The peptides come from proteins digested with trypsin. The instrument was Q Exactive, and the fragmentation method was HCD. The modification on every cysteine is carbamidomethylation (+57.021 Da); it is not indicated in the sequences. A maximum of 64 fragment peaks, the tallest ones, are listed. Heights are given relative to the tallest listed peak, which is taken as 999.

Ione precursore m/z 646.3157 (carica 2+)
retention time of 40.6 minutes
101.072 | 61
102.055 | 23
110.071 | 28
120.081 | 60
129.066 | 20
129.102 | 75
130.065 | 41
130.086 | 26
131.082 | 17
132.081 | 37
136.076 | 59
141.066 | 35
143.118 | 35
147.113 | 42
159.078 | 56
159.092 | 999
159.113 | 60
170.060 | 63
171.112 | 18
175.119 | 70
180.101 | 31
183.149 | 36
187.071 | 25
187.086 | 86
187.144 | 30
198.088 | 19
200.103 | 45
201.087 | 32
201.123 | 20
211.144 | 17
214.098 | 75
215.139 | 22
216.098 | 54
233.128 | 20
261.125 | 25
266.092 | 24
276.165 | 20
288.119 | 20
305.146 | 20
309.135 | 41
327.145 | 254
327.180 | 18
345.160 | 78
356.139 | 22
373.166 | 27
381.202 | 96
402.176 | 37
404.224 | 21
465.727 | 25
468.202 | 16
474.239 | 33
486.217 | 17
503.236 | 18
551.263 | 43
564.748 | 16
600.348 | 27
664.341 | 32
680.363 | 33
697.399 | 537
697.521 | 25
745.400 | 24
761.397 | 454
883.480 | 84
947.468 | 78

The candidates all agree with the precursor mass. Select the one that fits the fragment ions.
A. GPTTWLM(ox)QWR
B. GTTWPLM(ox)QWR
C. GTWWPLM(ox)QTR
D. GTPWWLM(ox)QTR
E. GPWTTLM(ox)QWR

Option C: GTWWPLM(ox)QTR. b and y ions matched: 1 for A, 2 for B, 11 for C, 6 for D and 1 for E.

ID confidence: 0.99
Annotation: immonium Q 101.072; a_2+ 131.082; b_2-H2O+ 141.066; b_2+ 159.078; immonium W 159.092; y_1+ 175.119; int(PL-CO) 183.149; int(PL) 211.144; int(LM(ox)) 261.125; y_2+ 276.165; b_3-H2O+ 327.145; b_3+ 345.160; int(WW) 373.166; y_6++ 381.202; y_3+ 404.224; y_7-NH3++ 465.727; y_7++ 474.239; y_4+ 551.263; y_5-CH4SO+ 600.348; y_5+ 664.341; y_6-CH4SO+ 697.399; y_6+ 761.397; y_7-CH4SO+ 883.480; y_7+ 947.468